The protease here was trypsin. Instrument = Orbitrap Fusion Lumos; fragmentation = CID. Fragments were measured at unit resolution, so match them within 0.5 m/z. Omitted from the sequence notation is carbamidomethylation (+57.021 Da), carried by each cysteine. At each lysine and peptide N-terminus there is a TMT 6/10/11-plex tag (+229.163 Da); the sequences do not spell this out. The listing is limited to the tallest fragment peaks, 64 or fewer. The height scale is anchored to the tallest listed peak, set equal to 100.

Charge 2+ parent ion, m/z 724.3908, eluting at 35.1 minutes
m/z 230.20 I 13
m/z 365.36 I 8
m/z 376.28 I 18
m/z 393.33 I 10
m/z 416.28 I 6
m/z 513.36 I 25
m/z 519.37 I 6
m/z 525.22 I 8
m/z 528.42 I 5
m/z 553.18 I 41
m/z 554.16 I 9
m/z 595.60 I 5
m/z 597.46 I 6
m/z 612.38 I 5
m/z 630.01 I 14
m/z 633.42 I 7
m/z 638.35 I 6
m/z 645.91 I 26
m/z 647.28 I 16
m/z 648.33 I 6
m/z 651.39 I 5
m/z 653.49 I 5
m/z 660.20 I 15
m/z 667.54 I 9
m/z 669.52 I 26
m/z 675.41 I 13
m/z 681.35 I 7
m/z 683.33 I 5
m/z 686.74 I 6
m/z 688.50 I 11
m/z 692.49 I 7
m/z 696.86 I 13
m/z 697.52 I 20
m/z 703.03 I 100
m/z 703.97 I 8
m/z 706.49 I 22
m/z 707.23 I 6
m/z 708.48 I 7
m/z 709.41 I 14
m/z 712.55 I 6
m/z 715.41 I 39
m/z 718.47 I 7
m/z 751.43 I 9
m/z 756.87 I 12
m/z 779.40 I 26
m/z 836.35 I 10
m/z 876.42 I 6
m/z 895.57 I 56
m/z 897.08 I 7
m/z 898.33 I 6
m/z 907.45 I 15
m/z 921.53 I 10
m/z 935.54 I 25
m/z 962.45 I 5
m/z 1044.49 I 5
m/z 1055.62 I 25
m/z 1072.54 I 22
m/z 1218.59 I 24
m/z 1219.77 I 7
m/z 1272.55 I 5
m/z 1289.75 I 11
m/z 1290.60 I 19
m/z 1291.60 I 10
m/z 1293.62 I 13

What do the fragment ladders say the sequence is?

The precursor has m/z 724.3908 and charge 2+, which gives a neutral mass of 1446.767 Da.

Here is the y series, read from the C-terminus and starting from water plus a proton (19.018):
y1 376.28: +357.26 = K(+229.16)
y2 513.36: +137.08 = H
y3 612.38: +99.02 = V
y4 669.52: +57.14 = G
y6 895.57: +226.05 = possibly E + P, or L/I + L/I
y7 1055.62: +160.05 = C(+57.02)
Step from the final y ion to the whole peptide (MH+): 392.15 = Y with the terminal +229.16

The b series goes from the N-terminus, and its starting value is a proton (1.007):
b1 393.33: +392.32 = Y with the terminal +229.16
b2 553.18: +159.85 = C(+57.02)
b4 779.40: +226.22 = possibly E + P, or L/I + L/I
b5 836.35: +56.95 = G
b6 935.54: +99.19 = V
b7 1072.54: +137.00 = H
Step from the last b ion to MH+ less water: 357.22 = K(+229.16)

Partial sequence: YC(226.22 Da)GVHK.

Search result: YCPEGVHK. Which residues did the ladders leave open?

- PE: calculated 226.095, observed 226.22
Whole peptide: calculated 1446.770 Da, measured 1446.767.

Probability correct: 0.99
Matched peaks: 365.36 (a1) | 376.28 (y1) | 393.33 (b1) | 513.36 (y2) | 519.37 (y7-H2O²⁺) | 525.22 (a2) | 528.42 (y7²⁺) | 553.18 (b2) | 554.16 (b2 isotope) | 612.38 (y3) | 651.39 (y4-H2O) | 669.52 (y4) | 715.41 (precursor-H2O²⁺) | 751.43 (a4) | 779.40 (b4) | 836.35 (b5) | 895.57 (y6) | 907.45 (a6) | 935.54 (b6) | 1044.49 (a7) | 1055.62 (y7) | 1072.54 (b7)